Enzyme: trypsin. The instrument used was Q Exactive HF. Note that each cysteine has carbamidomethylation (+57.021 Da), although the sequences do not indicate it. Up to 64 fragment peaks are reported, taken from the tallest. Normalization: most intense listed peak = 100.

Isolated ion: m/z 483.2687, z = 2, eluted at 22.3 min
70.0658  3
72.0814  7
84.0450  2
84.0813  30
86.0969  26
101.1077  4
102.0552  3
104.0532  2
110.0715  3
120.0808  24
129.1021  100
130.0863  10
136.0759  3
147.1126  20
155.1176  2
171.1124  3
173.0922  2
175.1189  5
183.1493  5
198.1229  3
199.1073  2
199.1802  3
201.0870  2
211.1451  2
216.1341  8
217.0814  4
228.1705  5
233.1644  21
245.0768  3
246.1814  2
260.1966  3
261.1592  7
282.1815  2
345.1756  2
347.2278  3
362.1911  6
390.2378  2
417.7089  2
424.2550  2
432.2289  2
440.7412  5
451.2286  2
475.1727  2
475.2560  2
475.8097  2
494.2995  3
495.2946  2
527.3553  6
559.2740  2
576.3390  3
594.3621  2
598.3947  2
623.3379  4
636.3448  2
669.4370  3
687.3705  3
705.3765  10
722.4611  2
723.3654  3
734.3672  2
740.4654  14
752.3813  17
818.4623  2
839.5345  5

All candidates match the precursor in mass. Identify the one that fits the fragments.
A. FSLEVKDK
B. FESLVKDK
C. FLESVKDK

C fits best. Counting the matched b and y ions gives 3 for A, 3 for B and 6 for C.

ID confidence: confident, 99%
Annotation:
72.0814  Imm-V
84.0450  Imm-E-18
84.0813  Imm-K-17
86.0969  Imm-L/I
101.1077  Imm-K
102.0552  Imm-E
120.0808  Imm-F
129.1021  y1-18
130.0863  y1-17
147.1126  y1
233.1644  a2
261.1592  b2
390.2378  y3
576.3390  y5
687.3705  b6-17
705.3765  y6
818.4623  y7